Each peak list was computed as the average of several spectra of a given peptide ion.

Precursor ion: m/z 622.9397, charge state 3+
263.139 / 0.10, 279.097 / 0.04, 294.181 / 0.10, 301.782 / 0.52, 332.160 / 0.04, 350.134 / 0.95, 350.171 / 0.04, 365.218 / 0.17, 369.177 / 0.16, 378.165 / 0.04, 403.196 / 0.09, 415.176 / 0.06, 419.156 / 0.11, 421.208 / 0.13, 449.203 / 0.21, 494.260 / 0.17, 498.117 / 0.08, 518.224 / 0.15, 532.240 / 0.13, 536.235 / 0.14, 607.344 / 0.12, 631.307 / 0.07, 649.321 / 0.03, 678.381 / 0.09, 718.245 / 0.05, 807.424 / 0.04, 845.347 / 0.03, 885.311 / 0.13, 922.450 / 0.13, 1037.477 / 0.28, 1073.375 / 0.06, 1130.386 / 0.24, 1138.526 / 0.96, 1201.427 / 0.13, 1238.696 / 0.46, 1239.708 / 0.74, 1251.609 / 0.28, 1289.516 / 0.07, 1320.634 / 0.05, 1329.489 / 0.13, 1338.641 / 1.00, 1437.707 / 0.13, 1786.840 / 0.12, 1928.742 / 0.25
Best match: ADYVSIT[Phospho]DDEALEAFK, 60%; ADYVS[Phospho]ITDDEALEAFK, 40%
These differ only in where the modification sits.
Marked peaks for the first candidate: y2 294.181, internal YVS-H2O 332.160, b3 350.134, internal YVS 350.171, y3 365.218, internal DYV 378.165, a4 421.208, b4 449.203, y4 494.260, b5-H2O 518.224, b5 536.235, y5 607.344, b6-H2O 631.307, b6 649.321, y6 678.381, y7 807.424, y8 922.450, y9 1037.477, y12-H3PO4 1320.634

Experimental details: The material is from Escherichia coli. Frag. method: HCD.